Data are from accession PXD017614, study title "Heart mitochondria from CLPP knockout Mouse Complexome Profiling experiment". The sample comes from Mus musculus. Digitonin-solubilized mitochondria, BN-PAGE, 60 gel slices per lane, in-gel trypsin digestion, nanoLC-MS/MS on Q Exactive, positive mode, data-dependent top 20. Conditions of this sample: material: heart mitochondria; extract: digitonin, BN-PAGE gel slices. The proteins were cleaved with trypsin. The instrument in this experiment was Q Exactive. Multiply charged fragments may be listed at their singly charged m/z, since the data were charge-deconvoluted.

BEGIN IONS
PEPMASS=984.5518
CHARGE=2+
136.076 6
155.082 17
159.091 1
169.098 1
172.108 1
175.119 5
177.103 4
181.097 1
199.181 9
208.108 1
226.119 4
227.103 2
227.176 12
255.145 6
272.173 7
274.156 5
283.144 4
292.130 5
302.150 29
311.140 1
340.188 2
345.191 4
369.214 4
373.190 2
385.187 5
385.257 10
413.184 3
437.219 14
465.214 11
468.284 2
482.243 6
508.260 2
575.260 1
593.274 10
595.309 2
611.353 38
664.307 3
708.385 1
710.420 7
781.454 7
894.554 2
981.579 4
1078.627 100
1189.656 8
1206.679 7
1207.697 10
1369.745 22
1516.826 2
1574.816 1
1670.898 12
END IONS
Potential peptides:
1) LLAPGFYQPSLAVPELPR (confidence 0.99)
Mods: none | Calculated mass: 1967.0880 Da | Error: +0.5 ppm | Intensity explained: 84% | Backbone bonds with an ion: 13 of 17 | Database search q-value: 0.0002 | Protein match: Mitochondrial coenzyme A diphosphatase NUDT8 (Nudt8, Q9CR24)
Ion assignments: {"imm Y": 136.076, "internal-PG": 155.082, "internal-AP": 169.098, "y1": 175.119, "a2": 199.181, "internal-QP": 226.119, "internal-PE": 227.103, "b2": 227.176, "y2-NH3": 255.145, "y2": 272.173, "internal-FY-CO": 283.144, "internal-YQ": 292.130, "internal-PGF": 302.150, "internal-FY": 311.140, "internal-PEL": 340.188, "internal-PSLA": 369.214, "internal-APGF": 373.190, "y3": 385.257, "internal-PGFY": 465.214, "internal-PSLAV": 468.284, "internal-PGFYQ": 593.274, "y5": 611.353, "y6": 710.420, "y7": 781.454, "y9": 981.579, "y10": 1078.627, "y11-NH3": 1189.656, "y11": 1206.679, "y12": 1369.745, "y13": 1516.826, "y15": 1670.898}